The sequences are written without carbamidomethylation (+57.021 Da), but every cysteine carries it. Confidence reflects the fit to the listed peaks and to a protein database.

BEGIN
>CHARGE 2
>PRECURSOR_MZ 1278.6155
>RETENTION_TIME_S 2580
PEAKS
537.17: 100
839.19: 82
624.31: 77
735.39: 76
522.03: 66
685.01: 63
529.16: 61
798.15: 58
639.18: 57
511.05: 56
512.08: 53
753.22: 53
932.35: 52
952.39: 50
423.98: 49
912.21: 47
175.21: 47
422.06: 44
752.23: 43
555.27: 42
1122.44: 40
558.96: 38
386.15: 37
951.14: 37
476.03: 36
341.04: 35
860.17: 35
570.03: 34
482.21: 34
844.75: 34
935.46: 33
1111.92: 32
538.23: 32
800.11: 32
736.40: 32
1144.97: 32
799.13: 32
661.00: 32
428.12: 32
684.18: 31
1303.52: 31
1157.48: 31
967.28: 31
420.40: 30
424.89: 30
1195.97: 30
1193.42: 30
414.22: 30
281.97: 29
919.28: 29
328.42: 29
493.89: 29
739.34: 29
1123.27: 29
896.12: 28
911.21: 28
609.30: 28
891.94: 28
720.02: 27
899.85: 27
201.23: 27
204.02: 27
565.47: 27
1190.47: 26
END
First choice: SPENTLQSIGLIFNMLNFDCSR (confidence 90%)
Formula: C110H174N30O36S2 | Error: +0.6 ppm | Cleavages seen: 9 of 21 | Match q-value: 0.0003 | Source protein: Lethal (3) 80Fj, isoform A (l(3)80Fj, Q7PLL6) | Protein's organism: Drosophila melanogaster | Order not shown by the fragments: S1-N4, L6-I12, F13-M15, C20-S21
Labelled peaks: y1 = 175.21, y3 = 422.06, y4 = 537.17, y5 = 684.18, y6 = 798.15, y7 = 911.21, y10 = 1303.52, b4 = 428.12, b5 = 529.16, b6-H2O = 624.31, b7-H2O = 752.23, b9-H2O = 952.39, y4 M+1 = 538.23, y6 M+1 = 799.13

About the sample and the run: Species in the dataset: Drosophila melanogaster and Homo sapiens. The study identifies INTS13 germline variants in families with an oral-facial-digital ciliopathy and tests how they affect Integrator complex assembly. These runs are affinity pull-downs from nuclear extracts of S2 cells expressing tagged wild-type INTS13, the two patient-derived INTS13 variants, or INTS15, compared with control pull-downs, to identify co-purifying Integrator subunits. The sample: strain: S2. Proteins were subjected to digestion with trypsin. Instrument: Orbitrap Fusion. The fragment scans are low resolution (about ±0.5 m/z).